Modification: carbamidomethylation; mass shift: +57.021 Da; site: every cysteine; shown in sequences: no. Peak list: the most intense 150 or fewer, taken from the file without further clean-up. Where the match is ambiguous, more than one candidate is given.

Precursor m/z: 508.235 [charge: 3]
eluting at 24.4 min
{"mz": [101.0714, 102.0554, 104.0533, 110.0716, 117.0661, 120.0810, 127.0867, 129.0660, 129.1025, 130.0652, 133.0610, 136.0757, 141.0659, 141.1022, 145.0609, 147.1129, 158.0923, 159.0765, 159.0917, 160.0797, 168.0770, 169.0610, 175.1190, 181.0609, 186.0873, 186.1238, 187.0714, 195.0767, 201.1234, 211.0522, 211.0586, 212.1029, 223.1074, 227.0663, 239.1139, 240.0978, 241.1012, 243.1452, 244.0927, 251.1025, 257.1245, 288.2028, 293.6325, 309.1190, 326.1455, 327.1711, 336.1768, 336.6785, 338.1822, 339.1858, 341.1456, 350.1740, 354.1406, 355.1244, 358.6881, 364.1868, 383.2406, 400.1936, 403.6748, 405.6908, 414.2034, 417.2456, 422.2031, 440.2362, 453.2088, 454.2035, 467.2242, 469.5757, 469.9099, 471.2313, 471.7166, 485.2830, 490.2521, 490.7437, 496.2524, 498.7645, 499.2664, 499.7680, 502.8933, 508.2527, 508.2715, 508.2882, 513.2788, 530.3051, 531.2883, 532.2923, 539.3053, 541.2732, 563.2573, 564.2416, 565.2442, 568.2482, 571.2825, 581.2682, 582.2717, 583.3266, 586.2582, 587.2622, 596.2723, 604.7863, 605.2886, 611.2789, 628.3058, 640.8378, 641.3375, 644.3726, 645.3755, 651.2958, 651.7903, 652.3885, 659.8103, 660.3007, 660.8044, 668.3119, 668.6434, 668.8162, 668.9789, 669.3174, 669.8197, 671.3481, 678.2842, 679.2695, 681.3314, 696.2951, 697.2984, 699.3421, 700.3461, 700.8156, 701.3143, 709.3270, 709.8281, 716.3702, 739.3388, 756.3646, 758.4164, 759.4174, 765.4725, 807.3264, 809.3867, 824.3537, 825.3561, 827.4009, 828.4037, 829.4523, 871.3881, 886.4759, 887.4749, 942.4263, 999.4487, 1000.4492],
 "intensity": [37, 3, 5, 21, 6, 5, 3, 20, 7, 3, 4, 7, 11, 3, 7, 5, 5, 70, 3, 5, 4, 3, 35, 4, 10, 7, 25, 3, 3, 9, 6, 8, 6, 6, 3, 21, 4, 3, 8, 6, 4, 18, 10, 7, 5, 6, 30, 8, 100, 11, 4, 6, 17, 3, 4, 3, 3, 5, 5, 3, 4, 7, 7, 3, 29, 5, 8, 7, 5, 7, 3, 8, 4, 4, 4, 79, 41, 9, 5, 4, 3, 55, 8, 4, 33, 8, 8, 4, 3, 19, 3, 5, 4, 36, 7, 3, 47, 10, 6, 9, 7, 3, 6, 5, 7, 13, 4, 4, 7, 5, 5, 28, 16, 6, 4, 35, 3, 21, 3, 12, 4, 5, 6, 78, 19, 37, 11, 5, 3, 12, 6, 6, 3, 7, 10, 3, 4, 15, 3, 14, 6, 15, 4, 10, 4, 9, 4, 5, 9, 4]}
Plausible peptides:
#1 DAQRDLQDQDYR, 99%
Chemical formula: C61H95N21O25; Monoisotopic mass: 1521.6808 Da; Backbone bonds with an ion: 10 of 11; Protein: RNA-binding protein 6 (RBM6, P78332); Species: Homo sapiens; Observed mass: 1521.683 Da; Residues whose order the peaks leave open: D1-A2
What each peak is:
  101.0714 immonium Q
  136.0757 immonium Y
  158.0923 y1-NH3
  159.0765 a2
  160.0797 a2 isotope
  169.0610 b2-H2O
  175.1190 y1
  187.0714 b2
  244.0927 internal QD
  293.6325 b5 2+
  338.1822 y2
  339.1858 y2 isotope
  350.1740 b6 2+
  400.1936 internal QRD
  403.6748 y6-H2O 2+
  405.6908 b7-NH3 2+
  414.2034 b7 2+
  453.2088 y3
  454.2035 b4-NH3
  471.2313 b4
  471.7166 b8 2+
  513.2788 internal QRDL
  563.2573 y4-H2O
  564.2416 y4-NH3
  565.2442 y4-NH3 isotope
  568.2482 b5-H2O
  581.2682 y4
  582.2717 y4 isotope
  586.2582 b5
  587.2622 b5 isotope
  596.2723 y9-NH3 2+
  604.7863 y9 2+
  605.2886 y9 2+ isotope
  659.8103 y10-H2O 2+
  660.3007 y10-NH3 2+
  660.8044 y10-NH3 2+ isotope
  668.8162 y10 2+
  669.3174 y10 2+ isotope
  669.8197 y10 2+ 2nd isotope
  671.3481 a6
  678.2842 y5-H2O
  679.2695 y5-NH3
  681.3314 b6-H2O
  696.2951 y5
  697.2984 y5 isotope
  699.3421 b6
  700.3461 b6 isotope
  807.3264 y6-NH3
  809.3867 b7-H2O
  824.3537 y6
  825.3561 y6 isotope
  827.4009 b7
  828.4037 b7 isotope
  942.4263 b8

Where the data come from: Sample from Homo sapiens. The enzyme used for digestion was trypsin. MS2 fragmentation method: HCD.